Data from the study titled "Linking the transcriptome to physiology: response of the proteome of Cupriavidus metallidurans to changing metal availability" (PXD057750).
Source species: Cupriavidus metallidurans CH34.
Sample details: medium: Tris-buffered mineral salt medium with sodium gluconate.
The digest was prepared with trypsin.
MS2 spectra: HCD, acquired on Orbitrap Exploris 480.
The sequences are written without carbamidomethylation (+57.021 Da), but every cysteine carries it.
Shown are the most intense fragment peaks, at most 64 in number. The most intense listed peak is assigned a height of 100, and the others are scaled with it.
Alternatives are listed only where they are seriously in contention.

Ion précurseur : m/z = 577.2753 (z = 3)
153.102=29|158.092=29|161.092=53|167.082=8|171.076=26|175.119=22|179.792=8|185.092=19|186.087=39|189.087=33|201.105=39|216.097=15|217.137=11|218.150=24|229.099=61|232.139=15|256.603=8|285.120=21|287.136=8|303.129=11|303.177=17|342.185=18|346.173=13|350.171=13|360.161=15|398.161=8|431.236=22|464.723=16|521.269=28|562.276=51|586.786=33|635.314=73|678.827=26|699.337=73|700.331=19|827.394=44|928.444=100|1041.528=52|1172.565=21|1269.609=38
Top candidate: STNASPMLTQHMQAGR 99%
PTMs: none
Calculated monoisotopic mass: 1728.8036 Da
Error: +0.3 ppm
Bond coverage: 14 of 15
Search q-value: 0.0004
Protein: Extra-cytoplasmic Solute Receptor (bug, Q1LSG4)
Position in protein: 242-257
Neutral mass: 1728.804 Da
Peptide ends: one end was not made by the enzyme
Labelled peaks:
158.092: y1-NH3
161.092: a2
167.082: internal-SP-H2O
171.076: b2-H2O
175.119: y1
185.092: internal-SP
186.087: internal-NA
189.087: b2
201.105: internal-PM-CO
216.097: internal-TN
229.099: internal-PM
232.139: y2
285.120: b3-H2O
287.136: internal-TNA
303.129: b3
303.177: y3
342.185: internal-PML
350.171: y6^2+
431.236: y4
464.723: y8^2+
521.269: y9^2+
562.276: y5
586.786: y10^2+
635.314: y11^2+
678.827: y12^2+
699.337: y6
827.394: y7
928.444: y8
1041.528: y9
1172.565: y10
1269.609: y11